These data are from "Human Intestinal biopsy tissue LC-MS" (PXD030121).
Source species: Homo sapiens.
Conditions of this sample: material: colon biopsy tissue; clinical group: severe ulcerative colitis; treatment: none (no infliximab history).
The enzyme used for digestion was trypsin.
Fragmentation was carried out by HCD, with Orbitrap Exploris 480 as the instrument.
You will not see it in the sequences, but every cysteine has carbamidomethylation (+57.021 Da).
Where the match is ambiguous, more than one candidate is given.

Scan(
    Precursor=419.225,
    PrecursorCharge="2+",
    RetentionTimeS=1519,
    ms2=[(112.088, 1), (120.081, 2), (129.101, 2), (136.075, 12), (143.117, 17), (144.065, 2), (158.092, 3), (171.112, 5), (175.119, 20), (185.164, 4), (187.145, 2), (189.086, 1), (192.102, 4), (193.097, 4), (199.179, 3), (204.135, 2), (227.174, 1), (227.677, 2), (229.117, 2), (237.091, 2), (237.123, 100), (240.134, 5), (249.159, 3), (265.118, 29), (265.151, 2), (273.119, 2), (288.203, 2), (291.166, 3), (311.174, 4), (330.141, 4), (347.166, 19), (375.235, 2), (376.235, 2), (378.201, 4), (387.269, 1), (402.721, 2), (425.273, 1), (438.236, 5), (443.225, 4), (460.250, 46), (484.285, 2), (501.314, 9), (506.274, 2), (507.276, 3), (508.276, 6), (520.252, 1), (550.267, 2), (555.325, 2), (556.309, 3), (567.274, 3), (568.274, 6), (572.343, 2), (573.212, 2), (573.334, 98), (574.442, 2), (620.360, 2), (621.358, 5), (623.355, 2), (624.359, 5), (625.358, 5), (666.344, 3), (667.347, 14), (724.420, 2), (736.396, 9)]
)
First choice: TYLLGDR (99%)
Molecular formula: C37H60N10O12; Theoretical neutral mass: 836.4392 Da; Matched intensity: 74%; Bonds covered: 5 of 6; From protein: Persulfide dioxygenase ETHE1, mitochondrial (ETHE1, O95571); Measured neutral mass: 836.435 Da; Termini: one end was not made by the enzyme; Residues whose order the peaks leave open: G5-D6
Marked peaks: 175.119 y_1, 347.166 y_3, 460.250 y_4, 573.334 y_5, 736.396 y_6, 265.118 b_2, 378.201 b_3, 158.092 y_1-NH3, 273.119 y_2-NH3, 330.141 y_3-NH3, 443.225 y_4-NH3, 555.325 y_5-H2O, 556.309 y_5-NH3, 237.123 a_2, 143.117 int. LG-CO, 171.112 int. LG, 199.179 int. LL-CO, 227.174 int. LL, 112.088 Imm-R-NH3, 136.075 Imm-Y